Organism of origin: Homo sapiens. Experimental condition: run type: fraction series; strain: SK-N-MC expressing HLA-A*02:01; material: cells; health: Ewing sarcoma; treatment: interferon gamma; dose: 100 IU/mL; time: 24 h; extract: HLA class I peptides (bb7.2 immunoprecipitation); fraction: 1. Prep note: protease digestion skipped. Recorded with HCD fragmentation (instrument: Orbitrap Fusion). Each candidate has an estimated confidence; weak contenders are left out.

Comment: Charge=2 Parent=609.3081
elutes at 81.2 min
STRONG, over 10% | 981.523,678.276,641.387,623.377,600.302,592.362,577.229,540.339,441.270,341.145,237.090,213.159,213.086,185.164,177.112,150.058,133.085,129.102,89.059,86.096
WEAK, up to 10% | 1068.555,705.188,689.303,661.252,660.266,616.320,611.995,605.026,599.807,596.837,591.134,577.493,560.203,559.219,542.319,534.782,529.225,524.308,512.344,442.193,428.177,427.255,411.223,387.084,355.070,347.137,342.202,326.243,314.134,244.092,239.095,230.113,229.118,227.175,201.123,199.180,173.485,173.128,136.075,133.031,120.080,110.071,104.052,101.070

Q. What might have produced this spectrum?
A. VLLDVTPDQSM
P(correct): 0.99

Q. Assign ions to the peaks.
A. 86.096 is immonium L/I, 101.070 is immonium Q, 104.052 is immonium M, 150.058 is y1, 173.128 is internal-VT-CO, 185.164 is a2, 199.180 is internal-LL-CO, 201.123 is internal-VT, 213.086 is internal-PD, 213.159 is b2, 227.175 is internal-LL, 229.118 is internal-LD, 237.090 is y2, 244.092 is internal-DQ, 314.134 is internal-TPD, 326.243 is b3, 341.145 is internal-PDQ, 342.202 is internal-LLD, 347.137 is y3-H2O, 428.177 is internal-PDQS, 441.270 is b4, 442.193 is internal-TPDQ, 512.344 is a5, 540.339 is b5, 559.219 is y5-H2O, 560.203 is y5-NH3, 577.229 is y5, 600.302 is p-H2O++, 623.377 is b6-H2O, 641.387 is b6, 660.266 is y6-H2O, 661.252 is y6-NH3, 678.276 is y6, 981.523 is b9, 1068.555 is b10

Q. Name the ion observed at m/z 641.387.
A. At m/z 641.387: b6, corresponding to the first 6 residues (VLLDVT), charge 1+.

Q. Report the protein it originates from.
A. Isoleucine--tRNA ligase, cytoplasmic (IARS1, P41252), residues 971 to 981.

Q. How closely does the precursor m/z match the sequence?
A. Calculated m/z 609.3077 implies an error of +0.6 ppm.

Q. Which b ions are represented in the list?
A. b2, b3, b4, b5, b6, b9 and b10.